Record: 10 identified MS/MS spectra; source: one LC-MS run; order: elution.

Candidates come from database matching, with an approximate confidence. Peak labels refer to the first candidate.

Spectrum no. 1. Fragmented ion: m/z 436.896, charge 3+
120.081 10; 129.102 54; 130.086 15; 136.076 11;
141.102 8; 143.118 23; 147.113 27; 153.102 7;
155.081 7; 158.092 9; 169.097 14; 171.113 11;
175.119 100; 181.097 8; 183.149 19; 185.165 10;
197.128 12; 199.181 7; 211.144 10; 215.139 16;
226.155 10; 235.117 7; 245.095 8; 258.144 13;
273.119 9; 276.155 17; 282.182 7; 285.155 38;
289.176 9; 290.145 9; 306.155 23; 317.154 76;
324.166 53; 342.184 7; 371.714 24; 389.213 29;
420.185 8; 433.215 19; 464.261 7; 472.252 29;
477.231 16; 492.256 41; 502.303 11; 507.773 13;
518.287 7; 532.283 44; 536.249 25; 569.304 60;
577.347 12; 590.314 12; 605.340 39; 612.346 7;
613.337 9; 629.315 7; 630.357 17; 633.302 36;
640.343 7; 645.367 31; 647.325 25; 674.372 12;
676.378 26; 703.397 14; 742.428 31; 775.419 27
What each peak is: 175.119: y1, 317.154: y5++, 569.304: y5-CH4SO, 324.166: b3, 492.256: b5, 605.340: b6, 285.155: y5-CH4SO++, 633.302: y5, 472.252: y4-CH4SO, 389.213: y3, 676.378: b7, 536.249: y4, 306.155: b3-H2O, 169.097: b2-H2O, 577.347: a6, 273.119: y2-NH3, 290.145: y2, 158.092: y1-NH3, 282.182: internal PAI, 640.343: y6-CH4SO, 464.261: a5
Leading candidate: SVHPAIAPM(ox)VDR (prob. 99%)
Chemical formula: C56H93N17O17S | Cleavages seen: 8 of 11 | Neutral mass: 1307.666 Da

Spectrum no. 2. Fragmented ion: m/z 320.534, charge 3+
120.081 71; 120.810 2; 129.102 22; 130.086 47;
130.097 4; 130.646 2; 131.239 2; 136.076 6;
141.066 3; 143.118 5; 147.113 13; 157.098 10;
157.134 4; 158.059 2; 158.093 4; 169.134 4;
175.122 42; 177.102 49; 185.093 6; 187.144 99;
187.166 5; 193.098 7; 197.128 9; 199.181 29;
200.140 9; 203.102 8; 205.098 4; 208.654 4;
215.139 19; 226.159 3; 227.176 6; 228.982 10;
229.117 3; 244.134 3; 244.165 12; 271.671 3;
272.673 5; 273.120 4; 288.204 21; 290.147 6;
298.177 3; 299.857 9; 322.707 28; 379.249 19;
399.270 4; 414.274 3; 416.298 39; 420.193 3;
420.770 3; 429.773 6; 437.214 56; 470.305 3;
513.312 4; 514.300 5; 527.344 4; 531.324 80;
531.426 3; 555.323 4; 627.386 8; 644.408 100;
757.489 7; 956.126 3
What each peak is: 644.408: y5, 187.144: internal TL-CO, 531.324: y4, 175.122: y1, 416.298: y3, 199.181: internal LL-CO, 322.707: y5++, 288.204: y2, 379.249: y6++, 215.139: internal TL, 197.128: internal TL-H2O, 200.140: y3-NH3++, 203.102: b2, 627.386: y5-NH3, 757.489: y6, 429.773: y7++, 227.176: internal LL, 185.093: b2-H2O, 514.300: y4-NH3, 208.654: y3++, 399.270: y3-NH3, 513.312: y4-H2O, 158.093: y1-NH3, 298.177: b3-H2O, 420.770: y7-H2O++, 229.117: internal LD
Leading candidate: TTLLDKIR (prob. 99%)
Chemical formula: C42H78N12O13 | Cleavages seen: 7 of 7 | Neutral mass: 958.580 Da

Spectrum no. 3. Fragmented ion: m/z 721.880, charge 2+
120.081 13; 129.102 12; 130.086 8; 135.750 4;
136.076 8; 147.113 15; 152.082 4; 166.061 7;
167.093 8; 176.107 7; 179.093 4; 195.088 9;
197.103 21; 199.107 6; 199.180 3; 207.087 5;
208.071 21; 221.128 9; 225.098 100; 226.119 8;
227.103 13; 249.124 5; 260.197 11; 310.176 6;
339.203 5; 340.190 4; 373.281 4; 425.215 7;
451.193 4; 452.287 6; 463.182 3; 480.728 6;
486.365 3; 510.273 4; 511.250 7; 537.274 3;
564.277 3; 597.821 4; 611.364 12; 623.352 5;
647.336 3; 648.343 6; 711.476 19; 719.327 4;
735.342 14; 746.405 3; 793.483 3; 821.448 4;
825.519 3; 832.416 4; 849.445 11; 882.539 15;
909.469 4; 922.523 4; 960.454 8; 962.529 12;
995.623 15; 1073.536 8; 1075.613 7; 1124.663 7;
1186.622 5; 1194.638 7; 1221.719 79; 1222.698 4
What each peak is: 147.113: y1, 120.081: imm(F), 129.102: y1-H2O, 221.128: a2, 130.086: y1-NH3, 136.076: imm(Y), 1194.638: y10, 310.176: y2, 648.343: y11++, 249.124: b2, 597.821: y10++, 922.523: y7, 793.483: y6
Leading candidate: FTGSQELKELYK (prob. 90%)
Chemical formula: C66H103N15O21 | Cleavages seen: 6 of 11 | Neutral mass: 1441.745 Da

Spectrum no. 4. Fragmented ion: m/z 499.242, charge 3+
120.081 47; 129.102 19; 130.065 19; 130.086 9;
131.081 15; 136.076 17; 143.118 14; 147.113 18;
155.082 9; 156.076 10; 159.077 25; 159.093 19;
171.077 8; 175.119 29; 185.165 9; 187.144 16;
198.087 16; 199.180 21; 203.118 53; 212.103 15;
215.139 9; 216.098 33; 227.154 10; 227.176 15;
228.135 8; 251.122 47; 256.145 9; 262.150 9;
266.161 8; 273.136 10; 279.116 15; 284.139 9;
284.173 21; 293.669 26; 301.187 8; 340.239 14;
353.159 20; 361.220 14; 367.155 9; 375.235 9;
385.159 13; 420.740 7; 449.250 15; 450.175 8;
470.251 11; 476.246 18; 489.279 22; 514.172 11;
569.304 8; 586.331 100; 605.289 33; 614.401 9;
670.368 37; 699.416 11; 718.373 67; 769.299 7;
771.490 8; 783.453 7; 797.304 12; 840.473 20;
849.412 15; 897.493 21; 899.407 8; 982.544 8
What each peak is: 586.331: y5, 175.119: y1, 293.669: y5++, 489.279: y4, 159.093: imm(W), 797.304: b6, 699.416: y6, 514.172: b4, 375.235: y3, 262.150: y2, 982.544: y8, 569.304: y5-NH3, 450.175: b4-CH4SO
Leading candidate: M(ox)DNHPWLPNISR (prob. 99%)
Chemical formula: C65H98N20O19S | Cleavages seen: 7 of 11 | Neutral mass: 1494.704 Da

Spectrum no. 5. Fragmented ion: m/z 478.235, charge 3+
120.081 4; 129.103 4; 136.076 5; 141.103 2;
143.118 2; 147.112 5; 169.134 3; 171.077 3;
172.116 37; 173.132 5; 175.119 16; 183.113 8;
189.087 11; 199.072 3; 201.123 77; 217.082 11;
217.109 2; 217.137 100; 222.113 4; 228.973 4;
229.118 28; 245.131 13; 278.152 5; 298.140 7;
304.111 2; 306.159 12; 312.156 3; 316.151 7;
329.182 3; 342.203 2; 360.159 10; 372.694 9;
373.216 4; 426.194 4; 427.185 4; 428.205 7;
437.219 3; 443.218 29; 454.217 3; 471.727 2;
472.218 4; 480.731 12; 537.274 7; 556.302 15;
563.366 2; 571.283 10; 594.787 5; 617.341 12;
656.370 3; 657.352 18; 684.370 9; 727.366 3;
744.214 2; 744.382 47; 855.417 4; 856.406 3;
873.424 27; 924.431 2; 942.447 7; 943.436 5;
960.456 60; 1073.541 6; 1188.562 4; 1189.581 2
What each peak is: 217.137: a2, 201.123: internal LS, 960.456: y8, 744.382: y6, 443.218: y3, 229.118: internal LD, 873.424: y7, 657.352: y5, 175.119: y1, 556.302: y4, 245.131: b2, 480.731: y8++, 306.159: y2, 217.082: internal SE, 189.087: internal ST, 360.159: b3, 372.694: y6++, 183.113: internal LS-H2O, 942.447: y8-H2O, 298.140: internal DLS-H2O, 316.151: internal DLS, 537.274: y9++, 1073.541: y9, 594.787: y10++, 943.436: y8-NH3, 472.218: y8-NH3++, 855.417: y7-H2O, 426.194: y3-NH3, 222.113: y3++, 1188.562: y10, 199.072: internal SE-H2O, 437.219: y7++, 856.406: y7-NH3, 171.077: internal ST-H2O, 329.182: y5++, 471.727: y8-H2O++, 304.111: internal SES, 342.203: internal LDL
Leading candidate: MLDLSESTIHMR (prob. 99%)
Chemical formula: C59H101N17O20S2 | Cleavages seen: 10 of 11 | Neutral mass: 1431.683 Da

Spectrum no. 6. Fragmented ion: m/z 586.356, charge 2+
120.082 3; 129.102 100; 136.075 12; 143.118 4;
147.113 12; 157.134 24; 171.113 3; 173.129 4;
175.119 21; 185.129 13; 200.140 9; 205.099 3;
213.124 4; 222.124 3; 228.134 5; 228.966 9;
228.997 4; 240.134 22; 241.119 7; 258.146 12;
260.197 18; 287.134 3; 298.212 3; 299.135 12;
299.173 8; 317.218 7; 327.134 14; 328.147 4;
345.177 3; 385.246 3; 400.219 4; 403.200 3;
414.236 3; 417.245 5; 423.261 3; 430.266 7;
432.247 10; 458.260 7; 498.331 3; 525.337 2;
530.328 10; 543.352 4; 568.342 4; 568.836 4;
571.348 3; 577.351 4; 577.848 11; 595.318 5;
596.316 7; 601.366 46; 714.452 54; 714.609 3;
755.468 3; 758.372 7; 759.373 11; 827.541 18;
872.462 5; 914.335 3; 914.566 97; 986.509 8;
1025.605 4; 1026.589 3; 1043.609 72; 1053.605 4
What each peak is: 914.566: y8, 1043.609: y9, 714.452: y6, 601.366: y5, 157.134: internal IA-CO, 240.134: b2-H2O, 175.119: y1, 827.541: y7, 185.129: internal IA, 258.146: b2, 577.848: precursor-NH3++, 530.328: y4, 241.119: b2-NH3, 458.260: b4, 430.266: a4, 417.245: y3, 577.351: precursor-H2O++, 1025.605: y9-H2O, 328.147: b3-NH3, 543.352: a5, 400.219: y3-NH3, 287.134: y2-NH3, 1026.589: y9-NH3, 345.177: b3, 571.348: b5, 385.246: internal SIIA, 755.468: b7, 298.212: internal IIA
Leading candidate: KESIIALLER (prob. 99%)
Chemical formula: C52H94N14O16 | Cleavages seen: 8 of 9 | Neutral mass: 1170.697 Da

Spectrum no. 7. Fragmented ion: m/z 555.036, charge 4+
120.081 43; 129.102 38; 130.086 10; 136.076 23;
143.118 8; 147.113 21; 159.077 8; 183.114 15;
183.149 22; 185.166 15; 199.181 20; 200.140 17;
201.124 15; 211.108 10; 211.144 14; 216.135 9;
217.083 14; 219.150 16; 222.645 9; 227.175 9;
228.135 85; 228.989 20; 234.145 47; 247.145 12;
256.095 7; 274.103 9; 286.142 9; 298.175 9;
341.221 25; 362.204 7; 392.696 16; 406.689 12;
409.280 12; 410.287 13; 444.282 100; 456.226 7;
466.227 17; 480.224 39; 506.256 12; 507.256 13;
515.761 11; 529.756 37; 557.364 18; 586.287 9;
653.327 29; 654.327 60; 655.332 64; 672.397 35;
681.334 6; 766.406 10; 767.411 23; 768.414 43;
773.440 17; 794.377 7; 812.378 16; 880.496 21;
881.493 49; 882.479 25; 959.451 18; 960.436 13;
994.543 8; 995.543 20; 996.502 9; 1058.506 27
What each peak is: 444.282: y4, 234.145: y2, 120.081: imm(F), 480.224: b8++, 129.102: y1-H2O, 529.756: b9++, 672.397: y6, 653.327: y18+++, 1058.506: b9, 147.113: y1, 959.451: b8, 557.364: y5, 773.440: y7, 812.378: b7, 406.689: b7++, 130.086: y1-NH3, 298.175: internal PIS, 222.645: y4++, 286.142: internal IGD, 274.103: internal GDT, 216.135: y2-H2O, 794.377: b7-H2O
Leading candidate: MKDHSNVFVIGDTTDIPISK (prob. 99%)
Chemical formula: C97H157N25O32S | Cleavages seen: 10 of 19 | Neutral mass: 2216.115 Da

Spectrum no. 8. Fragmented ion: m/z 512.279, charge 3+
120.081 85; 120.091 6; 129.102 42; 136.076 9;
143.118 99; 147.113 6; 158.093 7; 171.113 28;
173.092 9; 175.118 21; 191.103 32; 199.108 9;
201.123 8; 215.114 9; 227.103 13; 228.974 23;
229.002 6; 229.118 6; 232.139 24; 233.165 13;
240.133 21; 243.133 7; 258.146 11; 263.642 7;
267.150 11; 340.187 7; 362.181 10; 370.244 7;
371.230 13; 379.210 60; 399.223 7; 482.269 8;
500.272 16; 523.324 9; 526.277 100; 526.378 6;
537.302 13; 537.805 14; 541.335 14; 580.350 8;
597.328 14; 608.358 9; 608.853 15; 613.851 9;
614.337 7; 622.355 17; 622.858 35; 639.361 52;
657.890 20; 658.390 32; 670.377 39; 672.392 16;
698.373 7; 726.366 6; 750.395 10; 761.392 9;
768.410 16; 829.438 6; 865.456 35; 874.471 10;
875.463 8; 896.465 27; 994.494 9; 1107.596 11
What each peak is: 526.277: y4, 143.118: a2, 120.081: imm(F), 379.210: y3, 639.361: y5, 670.377: b6, 865.456: y7, 171.113: b2, 896.465: b8, 232.139: y2, 240.133: internal EK-H2O, 175.118: y1, 768.410: y6, 500.272: internal EKLE, 541.335: b5, 227.103: internal EP, 371.230: internal EKL, 1107.596: y9, 258.146: internal EK, 750.395: b7-NH3, 362.181: y3-NH3, 994.494: y8, 523.324: b5-H2O, 215.114: y2-NH3, 199.108: internal EP-CO, 201.123: internal VE-CO, 158.093: y1-NH3, 263.642: y4++, 243.133: internal LE, 340.187: internal LEP, 229.118: internal VE
Leading candidate: AVEKLEPELFFGR (prob. 99%)
Chemical formula: C72H111N17O20 | Cleavages seen: 10 of 12 | Neutral mass: 1533.815 Da

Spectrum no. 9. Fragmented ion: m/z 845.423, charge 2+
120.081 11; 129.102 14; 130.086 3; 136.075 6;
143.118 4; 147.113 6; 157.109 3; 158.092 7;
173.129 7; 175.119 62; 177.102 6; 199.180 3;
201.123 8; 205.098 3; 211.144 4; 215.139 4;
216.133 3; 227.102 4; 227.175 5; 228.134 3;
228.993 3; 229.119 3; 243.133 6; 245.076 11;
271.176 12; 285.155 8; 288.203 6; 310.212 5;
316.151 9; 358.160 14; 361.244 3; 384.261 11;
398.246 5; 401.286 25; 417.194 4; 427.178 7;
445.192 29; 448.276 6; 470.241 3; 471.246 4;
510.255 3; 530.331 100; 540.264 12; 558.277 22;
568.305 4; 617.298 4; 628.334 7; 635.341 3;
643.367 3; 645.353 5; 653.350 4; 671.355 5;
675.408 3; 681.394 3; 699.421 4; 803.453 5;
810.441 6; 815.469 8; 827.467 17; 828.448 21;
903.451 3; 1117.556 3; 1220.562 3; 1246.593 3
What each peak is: 129.102: y1-H2O, 120.081: imm(F), 316.151: b3, 201.123: a2, 147.113: y1, 130.086: y1-NH3, 1117.556: y9, 216.133: y2-H2O, 1246.593: y10, 510.255: y4, 229.119: b2
Leading candidate: LDSKEAFEFIEFSK (prob. 90%)
Chemical formula: C79H116N16O25 | Cleavages seen: 6 of 13 | Neutral mass: 1688.831 Da

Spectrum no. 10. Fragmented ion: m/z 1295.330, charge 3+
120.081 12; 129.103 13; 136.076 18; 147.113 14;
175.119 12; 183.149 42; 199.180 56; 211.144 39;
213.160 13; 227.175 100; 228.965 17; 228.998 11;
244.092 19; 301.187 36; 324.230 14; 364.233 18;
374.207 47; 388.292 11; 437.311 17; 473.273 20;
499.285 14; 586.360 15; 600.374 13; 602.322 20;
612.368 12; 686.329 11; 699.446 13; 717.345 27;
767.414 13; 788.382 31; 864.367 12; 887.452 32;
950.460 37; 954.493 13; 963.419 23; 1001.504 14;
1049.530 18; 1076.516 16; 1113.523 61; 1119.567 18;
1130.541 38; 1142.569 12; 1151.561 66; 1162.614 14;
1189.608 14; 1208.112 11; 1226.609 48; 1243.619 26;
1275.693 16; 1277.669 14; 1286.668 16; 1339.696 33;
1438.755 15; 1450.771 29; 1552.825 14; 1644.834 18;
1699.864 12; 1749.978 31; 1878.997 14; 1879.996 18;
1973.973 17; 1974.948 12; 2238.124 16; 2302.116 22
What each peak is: 227.175: b2, 1151.561: y20++, 1113.523: y9, 199.180: a2, 1226.609: y10, 374.207: internal PIY, 950.460: y8, 1339.696: y11, 717.345: internal PIYVED, 2302.116: y20, 602.322: internal PIYVE, 473.273: internal PIYV, 136.076: imm(Y), 1119.567: y20-CH4SO++, 1879.996: b17-NH3 13C, 1049.530: y9-CH4SO, 437.311: b4, 2238.124: y20-CH4SO, 1275.693: y11-CH4SO, 586.360: y5-CH4SO, 1438.755: y12, 1552.825: y13, 1878.997: b17-NH3, 1162.614: y10-CH4SO, 147.113: y1, 324.230: internal LLP, 129.103: y1-H2O, 120.081: imm(F), 1699.864: y14, 1142.569: y20-H2O++, 388.292: y3, 1208.112: y21++
Leading candidate: LLLPIYVEDAVNEIPDTTGMFNVIIYGNEM(ox)DKLK (prob. 90%)
Chemical formula: C176H279N39O55S2 | Cleavages seen: 13 of 33 | Neutral mass: 3882.968 Da

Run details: Conditions of this sample: organism: Metallosphaera javensis and Candidatus Micrarchaeota ARM-1; material: whole cells; treatment: co-culture with symbiont ARM-1. The proteins were cleaved with trypsin. Run on Orbitrap Exploris 480, fragmented with HCD.